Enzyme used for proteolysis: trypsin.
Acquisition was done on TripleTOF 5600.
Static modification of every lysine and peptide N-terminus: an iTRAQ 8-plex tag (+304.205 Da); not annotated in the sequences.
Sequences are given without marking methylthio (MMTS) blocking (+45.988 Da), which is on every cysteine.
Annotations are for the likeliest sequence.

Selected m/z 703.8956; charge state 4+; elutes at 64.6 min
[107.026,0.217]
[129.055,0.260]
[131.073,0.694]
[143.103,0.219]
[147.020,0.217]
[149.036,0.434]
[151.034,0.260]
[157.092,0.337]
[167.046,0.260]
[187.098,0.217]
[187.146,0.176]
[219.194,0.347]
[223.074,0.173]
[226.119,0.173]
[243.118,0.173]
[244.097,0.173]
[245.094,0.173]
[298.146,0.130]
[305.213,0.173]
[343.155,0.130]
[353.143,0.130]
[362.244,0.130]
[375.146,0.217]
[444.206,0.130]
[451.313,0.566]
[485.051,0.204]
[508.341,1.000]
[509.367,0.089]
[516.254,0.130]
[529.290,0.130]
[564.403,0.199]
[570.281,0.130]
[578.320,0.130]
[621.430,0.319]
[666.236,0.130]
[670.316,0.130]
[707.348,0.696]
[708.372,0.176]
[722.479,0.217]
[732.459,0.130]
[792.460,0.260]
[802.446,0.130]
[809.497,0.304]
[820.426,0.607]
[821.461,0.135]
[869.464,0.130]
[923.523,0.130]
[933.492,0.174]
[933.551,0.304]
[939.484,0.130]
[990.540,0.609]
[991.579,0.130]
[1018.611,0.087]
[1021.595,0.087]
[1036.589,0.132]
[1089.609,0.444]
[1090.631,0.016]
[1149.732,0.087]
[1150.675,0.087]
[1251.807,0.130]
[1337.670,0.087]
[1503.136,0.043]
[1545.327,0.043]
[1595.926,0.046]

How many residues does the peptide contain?
A total of 21 residues.

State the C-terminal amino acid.
Lysine [K].

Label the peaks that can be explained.
y1 +K 451.313
y2 +G 508.341
y3 +L 621.430
y4 +T 722.479
y5 +S 809.497
y8 +IIN 1149.732
b3 +GTD 578.320
b4 +E 707.348
b5 +L 820.426
b7 +LG 990.540
b8 +V 1089.609
y7-H2O 1018.611
DQVT internal 444.206
cleaved tag 305.213

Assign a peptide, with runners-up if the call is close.
GTDELLGVMDQVTIINSTLGK
Estimated confidence: 0.99